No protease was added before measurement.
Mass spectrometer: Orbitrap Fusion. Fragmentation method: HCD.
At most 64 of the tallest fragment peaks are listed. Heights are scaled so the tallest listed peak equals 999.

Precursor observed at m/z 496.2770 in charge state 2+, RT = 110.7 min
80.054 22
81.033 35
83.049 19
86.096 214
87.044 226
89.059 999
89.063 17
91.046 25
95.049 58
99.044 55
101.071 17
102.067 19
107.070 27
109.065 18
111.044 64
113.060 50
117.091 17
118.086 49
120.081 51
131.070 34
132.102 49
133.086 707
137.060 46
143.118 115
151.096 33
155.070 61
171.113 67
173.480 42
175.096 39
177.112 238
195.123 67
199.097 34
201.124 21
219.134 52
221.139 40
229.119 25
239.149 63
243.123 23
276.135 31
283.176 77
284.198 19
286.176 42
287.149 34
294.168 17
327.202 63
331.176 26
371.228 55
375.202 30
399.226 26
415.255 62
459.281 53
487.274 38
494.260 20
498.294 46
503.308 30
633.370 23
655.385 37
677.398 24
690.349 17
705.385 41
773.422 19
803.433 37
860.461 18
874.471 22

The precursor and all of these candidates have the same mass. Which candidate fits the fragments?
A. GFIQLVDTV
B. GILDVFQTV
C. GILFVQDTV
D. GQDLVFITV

The answer is GILDVFQTV, option B. b and y ion matches: 4 for A, 9 for B, 6 for C and 4 for D.

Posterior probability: 99%
Peak annotations:
  86.10 imm(L/I)
  101.07 imm(Q)
  118.09 y1+
  120.08 imm(F)
  143.12 a2+
  171.11 b2+
  201.12 y2-H2O+
  219.13 y2+
  284.20 b3+
  371.23 a4+
  399.23 b4+
  487.27 parent-H2O++
  494.26 y4+
  498.29 b5+
  690.35 y6-H2O+
  773.42 b7+
  803.43 y7-H2O+
  874.47 b8+